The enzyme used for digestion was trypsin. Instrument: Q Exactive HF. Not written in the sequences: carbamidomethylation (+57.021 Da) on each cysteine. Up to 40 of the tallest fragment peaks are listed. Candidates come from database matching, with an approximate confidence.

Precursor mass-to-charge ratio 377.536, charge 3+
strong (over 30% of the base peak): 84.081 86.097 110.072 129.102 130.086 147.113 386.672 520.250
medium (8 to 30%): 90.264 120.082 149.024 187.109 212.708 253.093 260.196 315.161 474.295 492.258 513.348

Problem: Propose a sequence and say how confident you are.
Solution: SREFHDVLK
ID confidence: firm

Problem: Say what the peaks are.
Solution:
y1	147.11
y2	260.20
y4	474.30
b4	520.25
b6 2+	386.67
y1-H2O	129.10
y1-NH3	130.09
a4	492.26
HD internal	253.09
imm. K-NH3	84.08
imm. L/I	86.10
imm. H	110.07
imm. F	120.08

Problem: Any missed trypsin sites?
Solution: The missed-cleavage count is 1, with no cut after R2.

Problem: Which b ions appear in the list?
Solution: b4 and b6.

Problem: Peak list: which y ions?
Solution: y1, y2 and y4.

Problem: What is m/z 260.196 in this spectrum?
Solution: The identity of the m/z 260.196 peak is y2: the last 2 residues (LK), charge 1+.